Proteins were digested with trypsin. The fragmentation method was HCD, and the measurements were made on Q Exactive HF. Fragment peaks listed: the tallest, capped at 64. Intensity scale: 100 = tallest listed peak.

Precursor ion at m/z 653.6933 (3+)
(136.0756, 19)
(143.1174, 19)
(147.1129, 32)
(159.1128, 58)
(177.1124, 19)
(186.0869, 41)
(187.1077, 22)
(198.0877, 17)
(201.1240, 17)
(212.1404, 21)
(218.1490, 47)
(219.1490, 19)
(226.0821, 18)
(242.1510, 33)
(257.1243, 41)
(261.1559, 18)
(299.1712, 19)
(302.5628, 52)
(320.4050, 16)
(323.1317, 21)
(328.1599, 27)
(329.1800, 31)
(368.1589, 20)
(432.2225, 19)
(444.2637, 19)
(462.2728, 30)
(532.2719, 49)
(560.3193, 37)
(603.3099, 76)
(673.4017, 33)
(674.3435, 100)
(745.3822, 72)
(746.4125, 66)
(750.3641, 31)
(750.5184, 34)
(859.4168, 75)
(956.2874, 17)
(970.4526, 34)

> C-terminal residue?
Lysine, K.

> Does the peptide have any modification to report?
None to report.

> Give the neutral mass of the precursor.
From (m/z − 1.00728) × 3 we get 1958.058 Da.

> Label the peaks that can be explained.
147.1129 y1 +K; 218.1490 y2 +A; 532.2719 y5 +NAE; 603.3099 y6 +A; 674.3435 y7 +A; 745.3822 y8 +A; 859.4168 y9 +N; 187.1077 b2 +SV; 462.2728 b4 +KF; 746.4125 b7 +VQG; 201.1240 y2-NH3; 329.1800 y3-H2O; 970.4526 y10-NH3; 444.2637 b4-H2O; 159.1128 a2; 186.0869 QG internal; 242.1510 LQ internal; 257.1243 NAA internal; 299.1712 QGL internal; 328.1599 NAAA internal; 432.2225 FVQG internal

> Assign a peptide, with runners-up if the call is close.
SVKFVQGLLQNAAANAEAK, 0.99

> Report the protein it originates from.
Large ribosomal subunit protein uL22A (RPL17A, P05740), residues 87 to 105; it is shared, with other genes numbering 1.

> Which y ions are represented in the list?
y1, y2, y5, y6, y7, y8 and y9.

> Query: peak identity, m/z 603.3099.
The ion observed at m/z 603.3099 is y6. It represents the last 6 residues (ANAEAK), charge 1+.